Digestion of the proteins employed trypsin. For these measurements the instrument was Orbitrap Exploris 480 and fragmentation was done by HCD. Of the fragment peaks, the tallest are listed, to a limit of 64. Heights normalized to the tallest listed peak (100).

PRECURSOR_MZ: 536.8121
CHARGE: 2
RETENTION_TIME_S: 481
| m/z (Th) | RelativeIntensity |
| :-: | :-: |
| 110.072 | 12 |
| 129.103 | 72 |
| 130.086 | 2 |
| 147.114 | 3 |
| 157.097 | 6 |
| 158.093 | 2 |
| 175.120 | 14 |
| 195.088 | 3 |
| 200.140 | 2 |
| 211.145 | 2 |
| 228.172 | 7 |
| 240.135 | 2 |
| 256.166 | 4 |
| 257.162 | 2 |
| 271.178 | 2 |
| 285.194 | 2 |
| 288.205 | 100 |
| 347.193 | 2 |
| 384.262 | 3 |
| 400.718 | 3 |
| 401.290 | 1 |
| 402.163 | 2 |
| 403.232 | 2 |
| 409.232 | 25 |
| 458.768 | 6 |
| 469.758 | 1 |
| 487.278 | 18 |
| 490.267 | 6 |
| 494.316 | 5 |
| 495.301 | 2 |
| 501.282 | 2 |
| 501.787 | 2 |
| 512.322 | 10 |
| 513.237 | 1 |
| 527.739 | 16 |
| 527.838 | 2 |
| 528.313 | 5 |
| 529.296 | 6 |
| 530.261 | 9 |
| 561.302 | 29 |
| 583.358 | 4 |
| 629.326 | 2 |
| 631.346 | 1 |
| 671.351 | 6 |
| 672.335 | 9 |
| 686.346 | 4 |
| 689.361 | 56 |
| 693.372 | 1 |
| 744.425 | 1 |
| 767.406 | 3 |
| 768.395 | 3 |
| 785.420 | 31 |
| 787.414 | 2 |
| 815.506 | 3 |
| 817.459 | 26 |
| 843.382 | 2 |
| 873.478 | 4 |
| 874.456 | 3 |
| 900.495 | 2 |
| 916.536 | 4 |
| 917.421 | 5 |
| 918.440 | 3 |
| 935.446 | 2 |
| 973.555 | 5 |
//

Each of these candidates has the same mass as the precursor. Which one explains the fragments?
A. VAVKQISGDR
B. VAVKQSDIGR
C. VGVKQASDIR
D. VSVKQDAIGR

C (VGVKQASDIR). Series b and y, matched ions: 3 for A, 3 for B, 18 for C and 3 for D.

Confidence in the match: confident
Ions assigned: y1 at 175.120, y2 at 288.205, y3 at 403.232, y4 at 490.267, y5 at 561.302, y6 at 689.361, y7 at 817.459, y7++ at 409.232, y8 at 916.536, y8++ at 458.768, y9 at 973.555, y9++ at 487.278, b2 at 157.097, b3 at 256.166, b4 at 384.262, b5 at 512.322, b6 at 583.358, b8 at 785.420, y1-NH3 at 158.093, y2-NH3 at 271.178, y6-H2O at 671.351, y6-NH3 at 672.335, y7-NH3++ at 400.718, b5-H2O at 494.316, b5-NH3 at 495.301, b8-H2O at 767.406, b8-NH3 at 768.395, a2 at 129.103, a3 at 228.172, int(KQ) at 257.162, int(GVK) at 285.194, int(QASD) at 402.163